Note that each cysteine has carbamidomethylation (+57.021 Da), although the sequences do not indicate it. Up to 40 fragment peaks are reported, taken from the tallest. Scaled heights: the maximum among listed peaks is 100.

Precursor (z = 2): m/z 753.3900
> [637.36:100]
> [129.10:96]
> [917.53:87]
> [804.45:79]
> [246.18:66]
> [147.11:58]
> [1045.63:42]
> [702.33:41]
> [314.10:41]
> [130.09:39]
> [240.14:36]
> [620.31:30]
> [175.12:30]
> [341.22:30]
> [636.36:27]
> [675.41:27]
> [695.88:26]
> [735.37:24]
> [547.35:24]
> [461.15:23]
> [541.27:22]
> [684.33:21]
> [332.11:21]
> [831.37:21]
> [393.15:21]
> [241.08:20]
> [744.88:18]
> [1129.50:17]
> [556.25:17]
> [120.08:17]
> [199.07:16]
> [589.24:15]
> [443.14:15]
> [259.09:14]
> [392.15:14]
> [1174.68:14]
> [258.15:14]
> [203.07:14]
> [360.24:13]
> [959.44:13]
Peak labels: y1 147.11, y2 246.18, y5 547.35, y6 675.41, y7 804.45, y8 917.53, y9 1045.63, y10 1174.68, y12++ 695.88, b2 203.07, b3 332.11, b4 461.15, b5 589.24, b6 702.33, b7 831.37, b8 959.44, y1-H2O 129.10, y1-NH3 130.09, b3-H2O 314.10, b4-H2O 443.14, b6-H2O 684.33, b10-H2O 1129.50, p-NH3++ 744.88, int EK-H2O 240.14, int EE-H2O 241.08, int EK 258.15, int EE 259.09
Best hit: N[Deamidated]SEEKLEQSTIVK
Confidence: 99%
Theoretical neutral mass: 1504.7621 Da; Precursor mass error: +2.2 ppm; Protein match: Peptidyl-prolyl cis-trans isomerase FKBP4 (FKBP4, Q02790); Position in protein: 262-274; Species: Homo sapiens; Observed mass: 1504.765 Da; Order not fixed by the main ion series: S9-I11

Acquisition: In terms of species, the sample is from Homo sapiens. Precursors were fragmented using HCD.